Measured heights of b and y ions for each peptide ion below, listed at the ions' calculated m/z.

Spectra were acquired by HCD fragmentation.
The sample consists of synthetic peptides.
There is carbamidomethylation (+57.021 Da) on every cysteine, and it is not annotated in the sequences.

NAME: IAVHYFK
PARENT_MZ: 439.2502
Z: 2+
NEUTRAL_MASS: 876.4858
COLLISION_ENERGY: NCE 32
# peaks
147.113; 0.58 (y1)
185.128; 0.64 (b2)
284.197; 0.02 (b3)
294.181; 0.26 (y2)
297.655; 0.40 (y4(2+))
347.190; 0.27 (y5(2+))
382.708; 0.26 (y6(2+))
421.256; 0.11 (b4)
457.245; 0.76 (y3)
584.319; 0.10 (b5)
594.303; 0.76 (y4)
693.372; 0.56 (y5)
731.388; 0.04 (b6)
764.409; 1.00 (y6)

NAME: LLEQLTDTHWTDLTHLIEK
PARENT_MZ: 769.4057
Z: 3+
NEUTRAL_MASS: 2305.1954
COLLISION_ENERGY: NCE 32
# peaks
147.113; 0.25 (y1)
227.175; 1.00 (b2)
276.155; 0.19 (y2)
356.218; 0.15 (b3)
389.239; 0.39 (y3)
484.277; 0.10 (b4)
502.324; 0.24 (y4)
639.382; 0.22 (y5)
696.867; 0.24 (y11(2+))
740.430; 0.10 (y6)
747.391; 0.33 (y12(2+))
804.904; 0.18 (y13(2+))
853.514; 0.15 (y7)
855.428; 0.48 (y14(2+))
902.947; 0.15 (b15(2+))
911.970; 0.58 (y15(2+))
976.000; 0.07 (y16(2+))
1040.521; 0.73 (y17(2+))
1069.589; 0.36 (y9)
1097.063; 0.18 (y18(2+))
1255.668; 0.45 (y10)
1392.727; 0.10 (y11)

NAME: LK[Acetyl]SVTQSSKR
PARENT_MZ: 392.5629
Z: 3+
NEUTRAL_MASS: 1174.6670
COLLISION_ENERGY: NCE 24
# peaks
175.119; 0.05 (y1)
239.143; 0.03 (y4(2+))
284.197; 0.22 (b2)
286.176; 0.01 (b5(2+))
303.172; 0.02 (y5(2+))
303.214; 0.02 (y2)
353.696; 0.22 (y6(2+))
371.229; 0.04 (b3)
390.246; 0.08 (y3)
403.230; 0.07 (y7(2+))
446.746; 1.00 (y8(2+))
470.297; 0.05 (b4)
477.278; 0.28 (y4)
531.799; 0.54 (y9(2+))
571.345; 0.02 (b5)
605.337; 0.12 (y5)
706.384; 0.24 (y6)
805.453; 0.03 (y7)
892.485; 0.02 (y8)

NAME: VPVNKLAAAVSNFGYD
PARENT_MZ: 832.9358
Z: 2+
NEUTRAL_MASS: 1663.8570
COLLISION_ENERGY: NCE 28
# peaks
134.045; 0.05 (y1)
197.128; 0.31 (b2)
296.197; 0.14 (b3)
297.108; 0.71 (y2)
354.130; 0.18 (y3)
410.240; 0.13 (b4)
482.303; 0.13 (b10(2+))
501.198; 0.52 (y4)
525.819; 0.13 (b11(2+))
538.335; 0.23 (b5)
582.840; 0.38 (b12(2+))
615.241; 0.14 (y5)
651.419; 0.32 (b6)
656.375; 0.49 (b13(2+))
684.885; 0.49 (b14(2+))
702.273; 0.46 (y6)
722.456; 0.56 (b7)
766.417; 0.24 (b15(2+))
783.402; 0.28 (y15(2+))
793.493; 0.47 (b8)
801.341; 0.14 (y7)
864.530; 0.75 (b9)
872.378; 0.12 (y8)
943.416; 0.12 (y9)
963.599; 1.00 (b10)
1014.453; 0.04 (y10)
1050.631; 0.22 (b11)
1164.674; 0.29 (b12)
1311.742; 0.17 (b13)
1368.763; 0.30 (b14)
1468.743; 0.10 (y14)

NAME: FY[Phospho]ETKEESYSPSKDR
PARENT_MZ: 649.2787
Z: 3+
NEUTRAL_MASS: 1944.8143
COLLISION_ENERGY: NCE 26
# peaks
175.119; 0.17 (y1)
301.666; 0.46 (y5(2+))
345.182; 0.32 (y6(2+))
391.105; 0.29 (b2)
418.241; 0.02 (y3)
426.714; 0.09 (y7(2+))
439.670; 0.02 (b6(2+))
470.230; 0.24 (y8(2+))
504.192; 0.09 (b7(2+))
505.273; 0.07 (y4)
520.148; 0.15 (b3)
534.751; 0.10 (y9(2+))
547.708; 0.16 (b8(2+))
599.273; 0.14 (y10(2+))
602.326; 1.00 (y5)
621.196; 0.11 (b4)
629.239; 0.17 (b9(2+))
663.320; 0.16 (y11(2+))
672.755; 0.30 (b10(2+))
689.358; 0.50 (y6)
713.844; 0.25 (y12(2+))
749.291; 0.04 (b5)
778.365; 0.56 (y13(2+))
852.421; 0.13 (y7)
878.333; 0.06 (b6)
886.359; 0.32 (b14(2+))
899.880; 0.26 (y14(2+))
939.453; 0.12 (y8)
1007.376; 0.12 (b7)
1068.496; 0.04 (y9)
1094.408; 0.09 (b8)
1257.471; 0.02 (b9)
1344.503; 0.05 (b10)

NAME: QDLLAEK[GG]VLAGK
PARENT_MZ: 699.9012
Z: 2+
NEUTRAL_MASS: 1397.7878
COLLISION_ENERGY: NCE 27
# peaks
147.113; 0.12 (y1)
204.134; 0.36 (y2)
244.093; 0.27 (b2)
275.171; 0.38 (y3)
357.177; 0.42 (b3)
388.255; 0.21 (y4)
465.274; 0.05 (y8(2+))
470.261; 0.15 (b4)
487.324; 0.15 (y5)
521.816; 0.10 (y9(2+))
541.298; 0.04 (b5)
578.358; 0.10 (y10(2+))
635.872; 0.04 (y11(2+))
670.341; 0.03 (b6)
729.462; 0.22 (y6)
858.504; 0.44 (y7)
912.479; 0.03 (b7)
929.541; 1.00 (y8)
1011.547; 0.05 (b8)
1042.625; 0.37 (y9)
1124.631; 0.08 (b9)
1155.710; 0.18 (y10)
1195.668; 0.08 (b10)
1270.737; 0.04 (y11)

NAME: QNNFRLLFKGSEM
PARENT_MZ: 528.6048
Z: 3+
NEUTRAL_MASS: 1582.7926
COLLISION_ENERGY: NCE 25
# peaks
150.058; 1.00 (y1)
243.109; 0.13 (b2)
279.101; 0.05 (y2)
330.664; 0.05 (b5(2+))
349.663; 0.08 (y6(2+))
387.206; 0.24 (b6(2+))
443.748; 0.05 (b7(2+))
540.797; 0.47 (y9(2+))
551.249; 0.16 (y5)
614.331; 0.32 (y10(2+))
671.353; 0.66 (y11(2+))
698.318; 0.82 (y6)
717.878; 0.18 (b12(2+))
728.374; 0.58 (y12(2+))
811.402; 0.21 (y7)
924.486; 0.26 (y8)

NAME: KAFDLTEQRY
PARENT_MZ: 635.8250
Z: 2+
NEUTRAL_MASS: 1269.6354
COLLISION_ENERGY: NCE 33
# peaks
182.081; 0.04 (y1)
200.139; 0.16 (b2)
338.182; 0.05 (y2)
347.208; 0.13 (b3)
462.235; 0.17 (b4)
466.241; 0.36 (y3)
467.237; 0.04 (b8(2+))
536.259; 0.01 (y8(2+))
545.288; 0.07 (b9(2+))
575.319; 0.07 (b5)
595.283; 0.15 (y4)
676.366; 0.02 (b6)
696.331; 0.49 (y5)
805.409; 0.05 (b7)
809.415; 0.73 (y6)
924.442; 0.59 (y7)
933.468; 0.01 (b8)
1071.510; 1.00 (y8)
1142.548; 0.91 (y9)

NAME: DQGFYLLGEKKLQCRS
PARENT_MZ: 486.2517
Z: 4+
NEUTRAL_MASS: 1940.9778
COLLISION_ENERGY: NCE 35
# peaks
106.050; 0.04 (y1)
244.093; 0.31 (b2)
262.151; 0.02 (y2)
301.114; 0.08 (b3)
369.198; 0.09 (y9(3+))
396.213; 0.06 (y6(2+))
406.892; 0.19 (y10(3+))
422.182; 0.07 (y3)
444.587; 0.26 (y11(3+))
448.183; 0.03 (b4)
460.261; 0.25 (y7(2+))
498.941; 0.20 (y12(3+))
524.782; 0.06 (y8(2+))
547.964; 0.03 (y13(3+))
550.240; 0.12 (y4)
553.293; 1.00 (y9(2+))
566.971; 0.08 (y14(3+))
609.835; 0.86 (y10(2+))
611.246; 0.01 (b5)
663.324; 0.17 (y5)
666.377; 0.37 (y11(2+))
747.909; 0.27 (y12(2+))
791.419; 0.11 (y6)
919.514; 0.02 (y7)
1105.578; 0.01 (y9)